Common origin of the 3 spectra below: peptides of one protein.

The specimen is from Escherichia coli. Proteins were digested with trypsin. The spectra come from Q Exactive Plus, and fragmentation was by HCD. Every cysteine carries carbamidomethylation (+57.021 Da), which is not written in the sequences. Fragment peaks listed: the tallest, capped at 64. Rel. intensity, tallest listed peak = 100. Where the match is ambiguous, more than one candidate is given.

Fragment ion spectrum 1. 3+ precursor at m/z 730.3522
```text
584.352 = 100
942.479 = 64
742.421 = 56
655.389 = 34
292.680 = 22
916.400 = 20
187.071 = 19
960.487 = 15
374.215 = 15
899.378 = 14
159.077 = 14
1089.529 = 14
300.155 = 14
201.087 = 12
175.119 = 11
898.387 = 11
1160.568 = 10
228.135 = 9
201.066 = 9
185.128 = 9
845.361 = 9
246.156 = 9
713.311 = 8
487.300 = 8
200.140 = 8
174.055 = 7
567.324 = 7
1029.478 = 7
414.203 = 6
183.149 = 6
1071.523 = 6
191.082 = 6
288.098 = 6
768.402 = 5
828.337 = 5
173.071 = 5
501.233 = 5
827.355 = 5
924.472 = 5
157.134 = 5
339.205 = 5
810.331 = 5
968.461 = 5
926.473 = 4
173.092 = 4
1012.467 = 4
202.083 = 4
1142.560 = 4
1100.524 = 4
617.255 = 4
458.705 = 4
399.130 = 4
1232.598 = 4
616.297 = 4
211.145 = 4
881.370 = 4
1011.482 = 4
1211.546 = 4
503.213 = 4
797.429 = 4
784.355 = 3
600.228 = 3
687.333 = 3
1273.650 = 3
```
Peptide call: DALNSGDTAALAEW[Dioxidation]SAPIQAR - 0.90
What each peak is: 584.352: y5; 942.479: y8-18; 742.421: y7; 655.389: y6; 292.680: y5^2; 916.400: b10; 187.071: b2; 960.487: y8; 374.215: y3; 899.378: b10-17; 159.077: a2; 1089.529: y9; 300.155: b3; 201.087: int. AE; 175.119: y1; 898.387: b10-18; 1160.568: y10; 228.135: int. LN; 185.128: int. AL; 845.361: b9; 246.156: y2; 487.300: y4; 200.140: int. LN-28; 567.324: y5-17; 1029.478: b11; 183.149: int. PI-28; 1071.523: y9-18; 828.337: b9-17; 501.233: b5; 827.355: b9-18; 157.134: int. AL-28; 339.205: int. PIQ; 173.092: int. TA; 1012.467: b11-17; 202.083: int. NS; 1142.560: y10-18; 1100.524: b12; 211.145: int. PI; 1011.482: b11-18; 1211.546: b13-18; 1273.650: y11

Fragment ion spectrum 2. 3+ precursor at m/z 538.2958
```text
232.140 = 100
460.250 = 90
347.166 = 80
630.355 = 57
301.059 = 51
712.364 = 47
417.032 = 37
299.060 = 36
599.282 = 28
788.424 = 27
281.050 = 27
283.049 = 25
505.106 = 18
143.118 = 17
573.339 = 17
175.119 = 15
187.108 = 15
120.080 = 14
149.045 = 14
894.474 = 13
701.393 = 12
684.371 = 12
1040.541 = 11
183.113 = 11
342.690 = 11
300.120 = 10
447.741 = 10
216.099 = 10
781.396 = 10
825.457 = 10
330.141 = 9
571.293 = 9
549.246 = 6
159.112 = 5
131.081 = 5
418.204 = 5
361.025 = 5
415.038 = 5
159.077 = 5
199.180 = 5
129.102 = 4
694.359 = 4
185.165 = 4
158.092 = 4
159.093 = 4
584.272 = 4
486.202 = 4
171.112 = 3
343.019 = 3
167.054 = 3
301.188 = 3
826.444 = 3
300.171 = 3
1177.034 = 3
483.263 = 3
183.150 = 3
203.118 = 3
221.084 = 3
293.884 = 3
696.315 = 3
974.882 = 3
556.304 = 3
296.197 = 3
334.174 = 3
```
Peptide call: LPSDWLLSAGLIN[Deamidated]GR - 0.98
What each peak is: 232.140: y2; 460.250: y4; 347.166: y3; 630.355: y6; 712.364: b6; 599.282: b5; 788.424: y8; 143.118: int. GL-28; 573.339: y5; 175.119: y1; 894.474: b8-18; 701.393: y7; 684.371: y7-17; 1040.541: b10; 342.690: y7-17^2; 300.120: int. PSD; 216.099: int. SAG; 330.141: y3-17; 131.081: int. SA-28; 159.077: int. SA; 694.359: b6-18; 158.092: y1-17; 159.093: immonium W; 171.112: int. GL; 300.171: int. WL; 183.150: a2; 556.304: y5-17

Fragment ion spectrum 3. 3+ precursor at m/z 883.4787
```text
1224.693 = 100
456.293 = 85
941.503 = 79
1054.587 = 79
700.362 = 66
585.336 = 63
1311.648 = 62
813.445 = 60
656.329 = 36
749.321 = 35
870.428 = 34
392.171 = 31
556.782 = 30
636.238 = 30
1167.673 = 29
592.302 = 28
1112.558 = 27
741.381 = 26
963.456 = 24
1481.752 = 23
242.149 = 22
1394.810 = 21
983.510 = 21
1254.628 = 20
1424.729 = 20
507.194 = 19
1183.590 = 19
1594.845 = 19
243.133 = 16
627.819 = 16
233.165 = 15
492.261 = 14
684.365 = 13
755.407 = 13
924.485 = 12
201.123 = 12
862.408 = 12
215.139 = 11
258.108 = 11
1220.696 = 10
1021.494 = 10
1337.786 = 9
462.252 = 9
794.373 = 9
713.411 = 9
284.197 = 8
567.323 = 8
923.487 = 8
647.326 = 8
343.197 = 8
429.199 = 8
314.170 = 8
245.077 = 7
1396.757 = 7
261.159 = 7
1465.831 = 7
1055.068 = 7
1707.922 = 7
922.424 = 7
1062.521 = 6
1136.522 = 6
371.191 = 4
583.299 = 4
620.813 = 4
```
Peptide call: ALRDEVADLEAAGIGIIQIDEPALR - 0.99
What each peak is: 1224.693: y11; 456.293: y4; 941.503: y8; 1054.587: y9; 700.362: y6; 585.336: y5; 1311.648: b13; 813.445: y7; 656.329: b13^2; 870.428: b8; 556.782: b10^2; 1167.673: y10; 592.302: b11^2; 1112.558: b10; 741.381: b15^2; 1481.752: b15; 242.149: int. IQ; 1394.810: y13; 983.510: b9; 1254.628: b12; 1424.729: b14; 1183.590: b11; 1594.845: b16; 243.133: int. LE; 627.819: b12^2; 492.261: b9^2; 684.365: b6; 755.407: b7; 924.485: y8-17; 215.139: int. LE-28; 1337.786: y12; 462.252: y8-18^2; 284.197: int. IGI; 567.323: y5-18; 923.487: y8-18; 647.326: b13-18^2; 429.199: int. ADLE; 314.170: int. LEA; 245.077: int. DE; 1465.831: y14; 1707.922: b17; 583.299: b11-18^2

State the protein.
5-methyltetrahydropteroyltriglutamate--homocysteine methyltransferase (metE, Q8X8L5).

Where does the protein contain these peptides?
LPSDWLLSAGLINGR (280-294), DALNSGDTAALAEWSAPIQAR (361-381), ALRDEVADLEAAGIGIIQIDEPALR (580-604).

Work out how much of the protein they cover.
61 of 753 residues covered (8%).